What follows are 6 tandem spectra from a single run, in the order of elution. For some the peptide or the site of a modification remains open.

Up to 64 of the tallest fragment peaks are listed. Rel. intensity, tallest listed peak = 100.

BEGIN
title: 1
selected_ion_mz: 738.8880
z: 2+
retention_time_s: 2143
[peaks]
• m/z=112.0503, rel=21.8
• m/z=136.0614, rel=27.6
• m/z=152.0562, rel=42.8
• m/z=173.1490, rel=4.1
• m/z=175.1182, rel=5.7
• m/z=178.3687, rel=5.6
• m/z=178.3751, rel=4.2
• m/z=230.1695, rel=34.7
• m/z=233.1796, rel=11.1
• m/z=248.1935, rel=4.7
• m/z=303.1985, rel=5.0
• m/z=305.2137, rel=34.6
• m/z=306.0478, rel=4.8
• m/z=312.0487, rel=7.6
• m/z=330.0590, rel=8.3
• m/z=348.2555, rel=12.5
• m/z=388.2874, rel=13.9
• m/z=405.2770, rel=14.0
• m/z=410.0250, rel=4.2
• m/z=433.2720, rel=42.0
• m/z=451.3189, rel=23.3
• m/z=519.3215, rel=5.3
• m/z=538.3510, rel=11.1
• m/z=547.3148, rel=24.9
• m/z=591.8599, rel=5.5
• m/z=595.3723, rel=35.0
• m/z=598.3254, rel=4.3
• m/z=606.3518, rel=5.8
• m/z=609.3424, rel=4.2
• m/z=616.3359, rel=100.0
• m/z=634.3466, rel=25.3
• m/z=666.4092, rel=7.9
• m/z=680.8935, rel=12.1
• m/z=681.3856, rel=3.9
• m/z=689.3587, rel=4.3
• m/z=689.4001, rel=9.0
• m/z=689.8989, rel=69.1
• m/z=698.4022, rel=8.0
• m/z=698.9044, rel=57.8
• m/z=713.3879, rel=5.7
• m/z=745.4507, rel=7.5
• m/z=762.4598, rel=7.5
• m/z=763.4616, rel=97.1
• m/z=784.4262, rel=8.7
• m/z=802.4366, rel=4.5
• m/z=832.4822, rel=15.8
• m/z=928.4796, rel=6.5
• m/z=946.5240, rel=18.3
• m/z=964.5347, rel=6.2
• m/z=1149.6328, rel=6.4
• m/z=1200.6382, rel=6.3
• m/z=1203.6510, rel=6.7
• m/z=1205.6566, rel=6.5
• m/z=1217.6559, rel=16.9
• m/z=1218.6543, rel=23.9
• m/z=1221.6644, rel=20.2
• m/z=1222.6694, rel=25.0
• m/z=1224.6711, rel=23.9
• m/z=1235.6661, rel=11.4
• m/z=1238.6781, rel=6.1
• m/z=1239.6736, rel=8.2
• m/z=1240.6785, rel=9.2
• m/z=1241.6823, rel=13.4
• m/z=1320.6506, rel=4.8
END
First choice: (tmtpro)-QNS(ph)PAGSK(tmtpro)
Reliability: 0.99
Mods: a TMTpro tag on the N-terminus, phosphorylation on S3 and a TMTpro tag on K8; Calculated mass: 1475.7631 Da
Peak labels: 451.3189 [y1 +K(tmtpro)]; 538.3510 [y2 +S]; 595.3723 [y3 +G]; 666.4092 [y4 +A]; 763.4616 [y5 +P]; 433.2720 [b1 +(tmtpro)-Q]; 547.3148 [b2 +N]; 745.4507 [y5-H2O]; 832.4822 [y6-H3PO4]; 946.5240 [y7-H3PO4]; 616.3359 [b3-H3PO4]; 713.3879 [b4-H3PO4]; 784.4262 [b5-H3PO4]; 928.4796 [b7-H3PO4]; 405.2770 [a1]; 519.3215 [a2]; 689.8989 [prec-H3PO4²⁺]; 305.2137 [whole tag]

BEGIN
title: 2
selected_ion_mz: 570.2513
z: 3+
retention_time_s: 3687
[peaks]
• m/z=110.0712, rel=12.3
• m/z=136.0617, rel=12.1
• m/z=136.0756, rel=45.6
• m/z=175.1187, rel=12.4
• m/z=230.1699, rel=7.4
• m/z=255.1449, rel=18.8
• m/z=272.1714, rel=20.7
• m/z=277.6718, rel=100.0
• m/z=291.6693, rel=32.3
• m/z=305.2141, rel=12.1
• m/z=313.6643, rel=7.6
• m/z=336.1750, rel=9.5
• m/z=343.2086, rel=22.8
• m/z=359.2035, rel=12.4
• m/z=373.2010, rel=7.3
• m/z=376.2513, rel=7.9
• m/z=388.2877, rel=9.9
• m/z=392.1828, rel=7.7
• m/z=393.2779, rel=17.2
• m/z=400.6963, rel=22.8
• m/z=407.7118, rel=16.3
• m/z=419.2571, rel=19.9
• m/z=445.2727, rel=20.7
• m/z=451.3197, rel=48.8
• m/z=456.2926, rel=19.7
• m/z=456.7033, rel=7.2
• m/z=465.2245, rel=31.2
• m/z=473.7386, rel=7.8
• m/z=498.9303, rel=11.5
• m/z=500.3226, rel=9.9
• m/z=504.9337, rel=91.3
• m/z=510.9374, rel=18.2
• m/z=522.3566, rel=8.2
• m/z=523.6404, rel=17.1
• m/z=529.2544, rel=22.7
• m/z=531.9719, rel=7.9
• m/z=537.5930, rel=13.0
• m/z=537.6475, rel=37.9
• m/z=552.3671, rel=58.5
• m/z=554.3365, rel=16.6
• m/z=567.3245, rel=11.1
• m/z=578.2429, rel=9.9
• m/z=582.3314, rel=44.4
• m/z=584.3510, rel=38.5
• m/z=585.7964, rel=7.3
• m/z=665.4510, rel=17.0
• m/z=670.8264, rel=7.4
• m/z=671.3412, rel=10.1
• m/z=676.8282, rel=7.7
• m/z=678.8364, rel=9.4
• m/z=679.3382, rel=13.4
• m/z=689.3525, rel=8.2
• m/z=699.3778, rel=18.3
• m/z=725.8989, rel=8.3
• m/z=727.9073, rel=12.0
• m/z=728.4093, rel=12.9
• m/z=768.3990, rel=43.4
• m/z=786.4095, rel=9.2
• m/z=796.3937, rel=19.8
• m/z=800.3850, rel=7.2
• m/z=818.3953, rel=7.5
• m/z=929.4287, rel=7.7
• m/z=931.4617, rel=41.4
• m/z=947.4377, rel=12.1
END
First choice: (tmtpro)-AS(ph)HYS(ph)DQLAPR
Reliability: 0.99
Mods: a TMTpro tag on the N-terminus, phosphorylation on S2 and phosphorylation on S5; Calculated mass: 1707.7344 Da
Peak labels: 175.1187 [y1 +R]; 272.1714 [y2 +P]; 343.2086 [y3 +A]; 456.2926 [y4 +L]; 584.3510 [y5 +Q]; 699.3778 [y6 +D]; 376.2513 [b1 +(tmtpro)-A]; 255.1449 [y2-NH3]; 567.3245 [y5-NH3]; 768.3990 [y7-H3PO4]; 931.4617 [y8-H3PO4]; 445.2727 [b2-H3PO4]; 582.3314 [b3-H3PO4]; 291.6693 [b3-H3PO4²⁺]; 373.2010 [b4-H3PO4²⁺]; 456.7033 [b5-H3PO4²⁺]; 578.2429 [b7-H3PO4²⁺]; 537.5930 [prec-H3PO4³⁺]; 110.0712 [imm H]; 136.0756 [imm Y]; 305.2141 [whole tag]

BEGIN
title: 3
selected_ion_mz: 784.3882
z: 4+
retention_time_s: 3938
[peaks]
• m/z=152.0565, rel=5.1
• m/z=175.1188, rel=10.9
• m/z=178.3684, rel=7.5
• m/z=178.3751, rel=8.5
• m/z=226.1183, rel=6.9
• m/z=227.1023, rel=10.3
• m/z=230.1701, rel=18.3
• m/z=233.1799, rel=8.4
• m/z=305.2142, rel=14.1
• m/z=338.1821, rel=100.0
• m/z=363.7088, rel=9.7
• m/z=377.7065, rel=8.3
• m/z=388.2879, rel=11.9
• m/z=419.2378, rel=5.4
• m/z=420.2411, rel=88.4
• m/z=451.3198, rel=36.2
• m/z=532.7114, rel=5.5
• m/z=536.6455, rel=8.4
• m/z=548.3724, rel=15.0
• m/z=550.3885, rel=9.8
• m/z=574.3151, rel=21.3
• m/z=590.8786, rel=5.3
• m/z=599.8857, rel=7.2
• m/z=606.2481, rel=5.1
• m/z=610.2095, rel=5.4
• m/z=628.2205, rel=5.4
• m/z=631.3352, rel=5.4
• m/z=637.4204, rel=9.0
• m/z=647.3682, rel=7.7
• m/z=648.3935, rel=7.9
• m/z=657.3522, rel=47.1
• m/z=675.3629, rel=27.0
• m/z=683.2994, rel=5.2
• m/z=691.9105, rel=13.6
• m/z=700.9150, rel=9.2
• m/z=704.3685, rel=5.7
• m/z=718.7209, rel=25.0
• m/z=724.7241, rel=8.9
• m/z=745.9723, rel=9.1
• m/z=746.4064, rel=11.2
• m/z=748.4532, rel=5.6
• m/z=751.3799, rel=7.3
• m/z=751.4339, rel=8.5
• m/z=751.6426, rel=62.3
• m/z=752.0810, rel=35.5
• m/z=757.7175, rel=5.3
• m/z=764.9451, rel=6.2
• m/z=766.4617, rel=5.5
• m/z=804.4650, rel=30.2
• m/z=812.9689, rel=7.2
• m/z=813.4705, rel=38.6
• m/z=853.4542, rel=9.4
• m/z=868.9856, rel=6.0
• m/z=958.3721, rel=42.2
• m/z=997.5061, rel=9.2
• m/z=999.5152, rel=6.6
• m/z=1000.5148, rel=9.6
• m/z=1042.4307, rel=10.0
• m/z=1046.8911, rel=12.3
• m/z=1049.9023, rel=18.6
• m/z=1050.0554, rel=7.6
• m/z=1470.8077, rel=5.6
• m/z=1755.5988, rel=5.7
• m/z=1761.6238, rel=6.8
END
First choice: (tmtpro)-DPGTPENGNDQPQS(ph)DK(tmtpro)ESVK(tmtpro)
Reliability: 0.85
Runners-up: (tmtpro)-DPGT(ph)PENGNDQPQSDK(tmtpro)ESVK(tmtpro) [0.15]
Mods: a TMTpro tag on the N-terminus, phosphorylation on S14, a TMTpro tag on K16 and a TMTpro tag on K20; Calculated mass: 3133.5387 Da
Peak labels (top candidate): 451.3198 [y1 +K(tmtpro)]; 550.3885 [y2 +V]; 637.4204 [y3 +S]; 766.4617 [y4 +E]; 599.8857 [y5²⁺ +K(tmtpro)]; 853.4542 [y9²⁺]; 420.2411 [b1 +(tmtpro)-D]; 574.3151 [b3 +PG]; 675.3629 [b4 +T]; 748.4532 [y4-H2O]; 590.8786 [y5-H2O²⁺]; 648.3935 [y6-H2O²⁺]; 691.9105 [y7-H3PO4²⁺]; 804.4650 [y9-H3PO4²⁺]; 657.3522 [b4-H2O]; 647.3682 [a4]; 305.2142 [whole tag]

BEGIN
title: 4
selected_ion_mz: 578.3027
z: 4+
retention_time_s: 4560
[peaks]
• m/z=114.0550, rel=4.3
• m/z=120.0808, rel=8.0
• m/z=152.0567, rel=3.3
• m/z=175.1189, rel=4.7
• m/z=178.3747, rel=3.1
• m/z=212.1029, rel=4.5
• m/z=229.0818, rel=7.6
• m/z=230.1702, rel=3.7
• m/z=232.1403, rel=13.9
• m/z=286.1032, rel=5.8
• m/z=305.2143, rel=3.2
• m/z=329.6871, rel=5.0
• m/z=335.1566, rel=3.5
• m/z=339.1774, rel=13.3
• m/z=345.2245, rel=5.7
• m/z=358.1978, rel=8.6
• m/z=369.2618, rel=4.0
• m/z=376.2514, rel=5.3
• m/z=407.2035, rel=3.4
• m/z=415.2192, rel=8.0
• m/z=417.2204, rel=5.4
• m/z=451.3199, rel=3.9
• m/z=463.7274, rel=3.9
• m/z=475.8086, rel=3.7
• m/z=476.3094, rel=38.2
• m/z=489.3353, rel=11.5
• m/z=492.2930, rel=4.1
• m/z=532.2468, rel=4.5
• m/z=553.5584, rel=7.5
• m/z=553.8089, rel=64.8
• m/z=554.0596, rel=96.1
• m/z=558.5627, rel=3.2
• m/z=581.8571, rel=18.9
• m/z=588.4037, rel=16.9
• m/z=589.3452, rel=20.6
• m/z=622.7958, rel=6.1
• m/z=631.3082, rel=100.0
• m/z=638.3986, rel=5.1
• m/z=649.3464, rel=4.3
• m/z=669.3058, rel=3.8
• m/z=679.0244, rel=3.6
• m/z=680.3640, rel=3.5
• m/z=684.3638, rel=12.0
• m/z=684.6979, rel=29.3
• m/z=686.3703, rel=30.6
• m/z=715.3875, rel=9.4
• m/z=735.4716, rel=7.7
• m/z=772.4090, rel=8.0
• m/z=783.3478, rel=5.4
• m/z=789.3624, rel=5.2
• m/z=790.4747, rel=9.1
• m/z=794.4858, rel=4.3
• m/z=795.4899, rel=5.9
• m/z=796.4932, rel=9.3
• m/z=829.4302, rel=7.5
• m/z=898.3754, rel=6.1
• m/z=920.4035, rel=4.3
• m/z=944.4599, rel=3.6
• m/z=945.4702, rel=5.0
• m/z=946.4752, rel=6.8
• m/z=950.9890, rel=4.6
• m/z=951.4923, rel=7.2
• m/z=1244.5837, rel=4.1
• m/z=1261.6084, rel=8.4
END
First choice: (tmtpro)-K(tmtpro)VDPNLMENRYS(ph)R
Reliability: 0.99
Mods: a TMTpro tag on the N-terminus, a TMTpro tag on K1 and phosphorylation on S12; Calculated mass: 2309.1848 Da
Peak labels: 175.1189 [y1 +R]; 369.2618 [b1²⁺ +(tmtpro)-K(tmtpro)]; 476.3094 [b3²⁺ +VD]; 581.8571 [b5²⁺ +PN]; 638.3986 [b6²⁺ +L]; 407.2035 [y3-H3PO4]; 339.1774 [y5-H3PO4²⁺]; 1261.6084 [y10-H3PO4]; 631.3082 [y10-H3PO4²⁺]; 553.8089 [prec-H3PO4⁴⁺]; 305.2143 [whole tag]; 554.0596 [prec-H3PO4⁴⁺ M+1]

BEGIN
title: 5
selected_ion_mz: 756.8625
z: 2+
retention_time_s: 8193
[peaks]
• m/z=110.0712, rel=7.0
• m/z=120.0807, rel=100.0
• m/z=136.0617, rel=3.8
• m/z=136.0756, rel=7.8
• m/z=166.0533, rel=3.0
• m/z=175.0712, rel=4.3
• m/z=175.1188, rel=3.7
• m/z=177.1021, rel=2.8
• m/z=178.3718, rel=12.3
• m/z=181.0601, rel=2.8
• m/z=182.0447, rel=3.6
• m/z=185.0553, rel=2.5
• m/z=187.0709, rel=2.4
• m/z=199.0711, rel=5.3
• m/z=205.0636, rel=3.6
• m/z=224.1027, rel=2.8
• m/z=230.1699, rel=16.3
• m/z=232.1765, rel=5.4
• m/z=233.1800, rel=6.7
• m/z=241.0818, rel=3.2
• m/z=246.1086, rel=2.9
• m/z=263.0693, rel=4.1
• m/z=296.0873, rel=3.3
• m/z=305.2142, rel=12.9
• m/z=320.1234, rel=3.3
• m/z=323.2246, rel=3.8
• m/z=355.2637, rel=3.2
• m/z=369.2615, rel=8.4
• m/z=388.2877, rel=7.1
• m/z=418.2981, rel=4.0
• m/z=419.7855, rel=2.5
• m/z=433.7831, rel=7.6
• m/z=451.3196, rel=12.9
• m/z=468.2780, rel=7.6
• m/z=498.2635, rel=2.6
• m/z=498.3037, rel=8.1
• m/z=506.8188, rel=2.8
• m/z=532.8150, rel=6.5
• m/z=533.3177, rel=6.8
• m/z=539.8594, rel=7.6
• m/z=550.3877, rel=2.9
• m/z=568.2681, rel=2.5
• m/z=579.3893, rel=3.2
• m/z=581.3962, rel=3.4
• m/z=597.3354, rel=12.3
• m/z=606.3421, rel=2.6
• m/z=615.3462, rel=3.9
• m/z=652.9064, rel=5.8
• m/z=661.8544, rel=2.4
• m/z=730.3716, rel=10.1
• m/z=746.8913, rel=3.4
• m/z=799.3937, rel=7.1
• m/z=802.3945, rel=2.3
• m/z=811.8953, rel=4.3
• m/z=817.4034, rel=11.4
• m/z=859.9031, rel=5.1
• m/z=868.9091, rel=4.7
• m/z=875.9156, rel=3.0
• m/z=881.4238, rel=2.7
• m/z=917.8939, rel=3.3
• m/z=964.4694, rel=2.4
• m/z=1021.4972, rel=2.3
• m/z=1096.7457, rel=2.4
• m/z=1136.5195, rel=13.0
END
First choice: (tmtpro)-YFDSFGDLSSA
Reliability: 0.99
Mods: a TMTpro tag on the N-terminus; Calculated mass: 1511.7105 Da
Peak labels: 468.2780 [b1 +(tmtpro)-Y]; 615.3462 [b2 +F]; 730.3716 [b3 +D]; 817.4034 [b4 +S]; 964.4694 [b5 +F]; 1021.4972 [b6 +G]; 1136.5195 [b7 +D]; 246.1086 [y3-H2O]; 597.3354 [b2-H2O]; 799.3937 [b4-H2O]; 175.0712 [int SS]; 320.1234 [int FGD]; 120.0807 [imm F]; 136.0756 [imm Y]; 305.2142 [whole tag]

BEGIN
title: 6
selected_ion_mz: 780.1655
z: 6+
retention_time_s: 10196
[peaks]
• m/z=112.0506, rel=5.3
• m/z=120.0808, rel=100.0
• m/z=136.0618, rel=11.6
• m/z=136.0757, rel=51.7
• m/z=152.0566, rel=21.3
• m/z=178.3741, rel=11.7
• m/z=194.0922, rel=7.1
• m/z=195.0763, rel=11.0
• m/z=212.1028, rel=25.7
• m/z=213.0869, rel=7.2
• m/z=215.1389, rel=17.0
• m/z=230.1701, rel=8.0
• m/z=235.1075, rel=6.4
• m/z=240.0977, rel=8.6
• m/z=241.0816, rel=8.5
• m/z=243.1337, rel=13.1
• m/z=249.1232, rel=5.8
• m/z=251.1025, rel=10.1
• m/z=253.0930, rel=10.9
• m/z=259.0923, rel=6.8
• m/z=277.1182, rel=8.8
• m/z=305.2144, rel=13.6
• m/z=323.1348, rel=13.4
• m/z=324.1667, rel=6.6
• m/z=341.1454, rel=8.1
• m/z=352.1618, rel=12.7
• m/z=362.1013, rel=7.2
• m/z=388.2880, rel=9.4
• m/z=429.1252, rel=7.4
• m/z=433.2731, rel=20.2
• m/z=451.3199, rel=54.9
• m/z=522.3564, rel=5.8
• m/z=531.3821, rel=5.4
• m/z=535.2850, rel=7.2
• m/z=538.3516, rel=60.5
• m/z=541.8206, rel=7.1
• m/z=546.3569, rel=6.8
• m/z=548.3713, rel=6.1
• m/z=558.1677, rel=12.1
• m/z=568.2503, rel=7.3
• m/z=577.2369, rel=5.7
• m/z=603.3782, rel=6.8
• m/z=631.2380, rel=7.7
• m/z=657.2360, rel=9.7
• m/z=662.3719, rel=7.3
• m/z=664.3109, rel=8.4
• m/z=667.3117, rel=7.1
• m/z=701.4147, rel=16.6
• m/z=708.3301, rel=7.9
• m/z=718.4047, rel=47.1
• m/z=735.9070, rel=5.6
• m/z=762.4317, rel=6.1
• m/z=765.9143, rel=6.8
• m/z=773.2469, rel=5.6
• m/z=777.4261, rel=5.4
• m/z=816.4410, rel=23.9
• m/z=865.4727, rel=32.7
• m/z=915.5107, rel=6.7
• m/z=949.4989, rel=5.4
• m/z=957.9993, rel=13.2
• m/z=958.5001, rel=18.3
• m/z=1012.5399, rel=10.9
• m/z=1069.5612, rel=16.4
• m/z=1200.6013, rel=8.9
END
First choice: (tmtpro)-QLGDFFGMS(ph)NSYAEC(cam)YPATMDDMAVDSDEEVDYSK(tmtpro)
Reliability: 0.25
Runners-up: (tmtpro)-QLGDFFGMSNS(ph)YAEC(cam)YPATMDDMAVDSDEEVDYSK(tmtpro) [0.20]; (tmtpro)-QLGDFFGMSNSYAEC(cam)YPATMDDMAVDS(ph)DEEVDYSK(tmtpro) [0.15]; (tmtpro)-QLGDFFGMSNSY(ph)AEC(cam)YPATMDDMAVDSDEEVDYSK(tmtpro) [0.10]
Peak labels (top candidate): 451.3199 [y1 +K(tmtpro)]; 538.3516 [y2 +S]; 701.4147 [y3 +Y]; 816.4410 [y4 +D]; 915.5107 [y5 +V]; 433.2731 [b1 +(tmtpro)-Q]; 546.3569 [b2 +L]; 603.3782 [b3 +G]; 718.4047 [b4 +D]; 865.4727 [b5 +F]; 1012.5399 [b6 +F]; 1069.5612 [b7 +G]; 1200.6013 [b8 +M]; 235.1075 [int YA]; 241.0816 [int EE-H2O]; 251.1025 [int SY]; 259.0923 [int EE]; 362.1013 [int MDD]; 631.2380 [int PATMDD]; 120.0808 [imm F]; 136.0757 [imm Y]; 305.2144 [whole tag]

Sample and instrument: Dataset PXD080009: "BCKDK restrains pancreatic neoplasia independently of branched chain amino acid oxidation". Organism(s): Mus musculus. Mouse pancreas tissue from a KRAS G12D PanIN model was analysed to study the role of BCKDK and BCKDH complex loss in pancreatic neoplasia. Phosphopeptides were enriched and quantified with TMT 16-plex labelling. Conditions of this sample: material: pancreas tissue; extract: phosphopeptide enrichment (Fe-NTA). Proteins were cut into peptides with trypsin. Spectra were recorded on Orbitrap Fusion Lumos using HCD fragmentation.